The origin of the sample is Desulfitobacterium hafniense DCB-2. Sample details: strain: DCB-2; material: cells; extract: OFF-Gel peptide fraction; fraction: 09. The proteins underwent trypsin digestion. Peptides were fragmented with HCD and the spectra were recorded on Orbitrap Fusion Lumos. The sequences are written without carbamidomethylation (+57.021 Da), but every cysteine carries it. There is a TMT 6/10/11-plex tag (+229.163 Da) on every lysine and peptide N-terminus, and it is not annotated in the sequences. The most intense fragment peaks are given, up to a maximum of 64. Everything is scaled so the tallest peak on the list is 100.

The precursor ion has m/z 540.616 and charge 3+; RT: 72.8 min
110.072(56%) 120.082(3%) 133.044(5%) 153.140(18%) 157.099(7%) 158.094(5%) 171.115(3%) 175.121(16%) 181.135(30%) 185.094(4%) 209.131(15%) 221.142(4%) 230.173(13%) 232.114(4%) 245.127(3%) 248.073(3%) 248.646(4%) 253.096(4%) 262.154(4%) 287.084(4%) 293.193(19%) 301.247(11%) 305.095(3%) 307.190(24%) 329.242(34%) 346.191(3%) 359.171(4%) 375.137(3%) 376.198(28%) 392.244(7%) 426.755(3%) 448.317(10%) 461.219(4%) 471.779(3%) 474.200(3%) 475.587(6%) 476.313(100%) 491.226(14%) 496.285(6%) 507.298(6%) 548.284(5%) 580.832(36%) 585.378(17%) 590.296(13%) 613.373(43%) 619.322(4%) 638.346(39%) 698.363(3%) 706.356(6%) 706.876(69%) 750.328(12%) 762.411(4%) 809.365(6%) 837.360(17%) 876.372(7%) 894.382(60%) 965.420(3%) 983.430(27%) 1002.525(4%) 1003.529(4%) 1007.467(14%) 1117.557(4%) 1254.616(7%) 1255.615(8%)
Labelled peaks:
b2	476.313
y8	894.382
imm(H)	110.072
b3	613.373
b1	329.242
y3	376.198
b3 2+	307.190
a3	585.378
y7	837.360
y1	175.121
y4	491.226
y9	1007.467
y5	590.296
whole tag	230.173
y6	750.328
a1	301.247
a2	448.317
y8-H2O	876.372
b5 2+	392.244
imm(C(cam))	133.044
y1-NH3	158.094
y3-NH3	359.171
internal-GSC-H2O	287.084
y2	262.154
b6-H2O 2+	426.755
y2-NH3	245.127
imm(F)	120.082
y4-NH3	474.200
internal-SC	248.073
internal-GSC	305.095
internal-CVD	375.137
internal-LG	171.115
Ranked matches:
1) VFHLGSCVDNSR	firm, 99%
Modified residues: only the fixed ones
Theoretical neutral mass: 1618.8089 Da
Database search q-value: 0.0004
Source protein: Carbon monoxide dehydrogenase (Dhaf_2798, B8FXA3)
Protein positions: 542-553
Species: Desulfitobacterium hafniense
Termini: one end was not made by the enzyme